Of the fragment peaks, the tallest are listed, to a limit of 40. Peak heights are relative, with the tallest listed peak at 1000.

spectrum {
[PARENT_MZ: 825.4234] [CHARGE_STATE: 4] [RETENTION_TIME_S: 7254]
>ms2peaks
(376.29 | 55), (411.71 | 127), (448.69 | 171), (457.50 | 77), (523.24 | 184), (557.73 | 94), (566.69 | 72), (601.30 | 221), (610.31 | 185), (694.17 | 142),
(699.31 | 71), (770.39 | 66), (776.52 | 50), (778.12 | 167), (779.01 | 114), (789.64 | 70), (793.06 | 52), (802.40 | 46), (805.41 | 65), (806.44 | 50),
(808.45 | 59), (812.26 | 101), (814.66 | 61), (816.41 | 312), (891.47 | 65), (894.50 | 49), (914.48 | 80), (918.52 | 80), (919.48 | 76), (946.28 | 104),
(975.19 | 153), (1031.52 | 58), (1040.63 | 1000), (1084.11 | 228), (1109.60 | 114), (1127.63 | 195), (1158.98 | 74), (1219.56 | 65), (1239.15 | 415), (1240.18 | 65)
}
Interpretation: [+229.1629]-VSSPVASGMSSPSGGSTVSFSHTLPDFSK[+229.1629] (very likely)
Chemical formula: C138[13C]8H230N34[15N]2O48S | Calculated mass: 3297.6593 Da | Precursor error: +1.6 ppm | Intensity explained: 59% | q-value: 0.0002 | Protein match: Tensin-1 (TNS1, Q9HBL0) | Location: 1515-1543 | Protein's organism: Homo sapiens | Measured neutral mass: 3297.664 Da
What each peak is:
y1	376.29
y5^2	411.71
b9^2	523.24
y3	610.31
y18^3	694.17
b5	699.31
b6	770.39
y5-NH3	805.41
y14^2	891.47
b8	914.48
y6-NH3	918.52
b19^2	946.28
y18-H2O^2	1031.52
y18^2	1040.63
y19^2	1084.11
y20^2	1127.63
b11	1219.56
b24^2	1239.15

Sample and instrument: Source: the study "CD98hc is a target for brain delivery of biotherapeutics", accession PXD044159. The sample derives from Homo sapiens. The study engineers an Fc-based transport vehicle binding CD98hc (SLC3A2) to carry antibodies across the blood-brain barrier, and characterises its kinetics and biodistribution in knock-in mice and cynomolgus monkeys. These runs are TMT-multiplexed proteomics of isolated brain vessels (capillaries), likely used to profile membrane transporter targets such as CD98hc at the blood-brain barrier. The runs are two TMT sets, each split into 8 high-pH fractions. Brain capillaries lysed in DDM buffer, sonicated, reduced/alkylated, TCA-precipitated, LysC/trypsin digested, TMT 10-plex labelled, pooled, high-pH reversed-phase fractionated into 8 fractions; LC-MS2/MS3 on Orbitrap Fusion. Cleavage enzyme: trypsin. Acquisition details: instrument Orbitrap Fusion, fragmentation CID. Fragment tolerance: 0.5 m/z.